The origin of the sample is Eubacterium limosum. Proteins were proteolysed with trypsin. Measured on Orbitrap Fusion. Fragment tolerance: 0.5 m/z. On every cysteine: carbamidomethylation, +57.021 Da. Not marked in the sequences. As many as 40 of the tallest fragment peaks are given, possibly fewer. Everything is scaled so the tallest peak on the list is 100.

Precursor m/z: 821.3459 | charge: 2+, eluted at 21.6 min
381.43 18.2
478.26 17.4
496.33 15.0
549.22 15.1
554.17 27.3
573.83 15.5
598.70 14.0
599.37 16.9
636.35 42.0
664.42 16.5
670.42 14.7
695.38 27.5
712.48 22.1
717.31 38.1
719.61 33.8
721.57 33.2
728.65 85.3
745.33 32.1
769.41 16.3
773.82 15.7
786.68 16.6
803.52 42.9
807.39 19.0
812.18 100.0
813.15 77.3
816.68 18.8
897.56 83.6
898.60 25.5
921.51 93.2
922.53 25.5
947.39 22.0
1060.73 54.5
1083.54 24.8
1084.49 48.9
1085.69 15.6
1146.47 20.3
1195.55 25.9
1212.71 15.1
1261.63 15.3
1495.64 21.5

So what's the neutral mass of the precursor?
Take the m/z, subtract 1.00728, multiply what remains by 2, and you get 1640.677 Da.

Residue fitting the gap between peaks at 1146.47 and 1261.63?
The difference is 115.16, which corresponds to aspartate (D), residue mass 115.03.

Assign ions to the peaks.
381.43 y3 +YAK
496.33 y4 +D
695.38 y6 +AQ
897.56 y8 +AM
1060.73 y9 +Y
599.37 y10++ +H
728.65 y12++ +EE
745.33 b6
947.39 b8 +AM
1146.47 b10 +AQ
573.83 b10++
1261.63 b11 +D
1495.64 b13 +YA
478.26 y4-H2O
554.17 a5
717.31 a6
812.18 precursor-H2O++
898.60 y8 isotope

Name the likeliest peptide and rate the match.
ADEEHYAMAQDYAK
Match confidence: 99%